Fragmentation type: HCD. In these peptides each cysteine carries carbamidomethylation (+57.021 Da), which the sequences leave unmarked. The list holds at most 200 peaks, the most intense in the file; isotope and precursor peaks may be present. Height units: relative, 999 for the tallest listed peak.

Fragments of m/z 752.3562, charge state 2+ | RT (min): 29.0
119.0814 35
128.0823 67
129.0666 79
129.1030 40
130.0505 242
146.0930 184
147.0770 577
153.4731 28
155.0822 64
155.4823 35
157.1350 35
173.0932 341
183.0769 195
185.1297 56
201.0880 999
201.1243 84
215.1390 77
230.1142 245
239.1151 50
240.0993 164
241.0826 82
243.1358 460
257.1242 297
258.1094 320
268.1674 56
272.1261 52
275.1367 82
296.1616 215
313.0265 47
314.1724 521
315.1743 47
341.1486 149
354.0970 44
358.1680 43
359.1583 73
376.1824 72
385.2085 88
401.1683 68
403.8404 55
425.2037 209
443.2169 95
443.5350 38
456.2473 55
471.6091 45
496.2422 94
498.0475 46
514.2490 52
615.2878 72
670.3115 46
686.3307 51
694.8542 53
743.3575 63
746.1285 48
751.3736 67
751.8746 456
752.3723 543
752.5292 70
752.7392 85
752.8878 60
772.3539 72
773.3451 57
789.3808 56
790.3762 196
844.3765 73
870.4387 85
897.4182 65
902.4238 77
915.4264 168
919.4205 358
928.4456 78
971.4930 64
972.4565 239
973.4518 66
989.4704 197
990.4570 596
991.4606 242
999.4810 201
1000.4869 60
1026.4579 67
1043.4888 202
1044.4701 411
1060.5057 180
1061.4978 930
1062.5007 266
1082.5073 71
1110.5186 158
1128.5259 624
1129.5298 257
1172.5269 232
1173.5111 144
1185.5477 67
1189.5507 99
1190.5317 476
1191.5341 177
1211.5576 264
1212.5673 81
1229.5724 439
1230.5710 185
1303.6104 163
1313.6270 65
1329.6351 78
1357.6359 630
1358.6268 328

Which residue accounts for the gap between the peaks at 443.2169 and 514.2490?
Observed 71.0321, residue mass 71.0371, matched to alanine (A).

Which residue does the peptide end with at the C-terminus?
The residue is glutamine (Q).

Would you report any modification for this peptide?
Modifications to report: none.

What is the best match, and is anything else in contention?
EALEAAEREETQQ, 99%

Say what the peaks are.
y1 147.08; y2 275.14; y3 376.18; y6 790.38; y7 919.42; y8 990.46; y9 1061.50; y10 1190.53; y11 1303.61; b2 201.09; b3 314.17; b4 443.22; b5 514.25; b8 870.44; b9 999.48; b10 1128.53; b11 1229.57; b11^2+ 615.29; b12 1357.64; y1-18 129.07; y1-17 130.05; y2-18 257.12; y2-17 258.11; y3-17 359.16; y6-18 772.35; y6-17 773.35; y8-18 972.46; y9-18 1043.49; y9-17 1044.47; y10-18 1172.53; y10-17 1173.51; b2-18 183.08; b3-18 296.16; b4-18 425.20; b5-18 496.24; b10-18 1110.52; b11-18 1211.56; b12-18^2+ 670.31; a2 173.09; a12 1329.64; parent-18^2+ 743.36; internal AL-28 157.14; internal AL 185.13; internal LE-28 215.14; internal TQ 230.11; internal LE 243.14; internal EAA 272.13; internal ALEA 385.21; internal EAAE 401.17; b3 M+1 315.17; y8-18 M+1 973.45; y8 M+1 991.46; b9 M+1 1000.49; y9 M+1 1062.50; b10 M+1 1129.53; y10 M+1 1191.53; b11-18 M+1 1212.57; b11 M+1 1230.57